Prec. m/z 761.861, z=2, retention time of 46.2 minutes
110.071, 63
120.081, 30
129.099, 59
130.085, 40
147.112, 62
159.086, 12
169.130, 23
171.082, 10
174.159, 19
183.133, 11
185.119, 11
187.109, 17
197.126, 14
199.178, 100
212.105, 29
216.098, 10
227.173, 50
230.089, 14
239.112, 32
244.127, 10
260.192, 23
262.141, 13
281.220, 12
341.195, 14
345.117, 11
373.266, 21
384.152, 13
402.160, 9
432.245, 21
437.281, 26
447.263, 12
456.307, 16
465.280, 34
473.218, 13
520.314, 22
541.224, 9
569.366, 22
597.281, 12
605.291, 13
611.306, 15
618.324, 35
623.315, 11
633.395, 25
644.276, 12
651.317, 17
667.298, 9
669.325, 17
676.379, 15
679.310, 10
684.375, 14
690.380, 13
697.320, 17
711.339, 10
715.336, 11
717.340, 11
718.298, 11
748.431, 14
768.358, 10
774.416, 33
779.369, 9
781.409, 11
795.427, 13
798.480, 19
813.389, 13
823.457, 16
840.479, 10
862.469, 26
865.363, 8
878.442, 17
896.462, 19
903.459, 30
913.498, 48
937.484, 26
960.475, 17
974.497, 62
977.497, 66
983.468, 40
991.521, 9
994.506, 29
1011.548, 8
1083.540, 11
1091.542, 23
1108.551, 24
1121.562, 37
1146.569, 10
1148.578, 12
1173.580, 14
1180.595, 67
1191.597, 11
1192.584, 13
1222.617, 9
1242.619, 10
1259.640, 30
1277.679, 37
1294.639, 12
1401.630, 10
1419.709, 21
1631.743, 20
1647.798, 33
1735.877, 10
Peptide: ADNTFAEGVWGIDK (confidence 99%)
Modifications: none
Explained intensity: 19%
Backbone bonds with an ion: 9 of 13
Termini: one end was not made by the enzyme
Stretches of unproven order: A1-N3, G8-V9, G11-I12
Labelled peaks: y_1 +K at 147.11; y_2 +D at 262.14; y_4 +GI at 432.25; y_5 +W at 618.32; y_7 +GV at 774.42; y_8 +E at 903.46; y_9 +A at 974.50; y_10 +F at 1121.56; y_11 +T at 1222.62; b_4 at 402.16; y_1-NH3 at 130.09; y_2-H2O at 244.13; y_13-H2O++ at 717.34; b_4-H2O at 384.15; imm. F at 120.08

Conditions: Digestion enzyme: trypsin.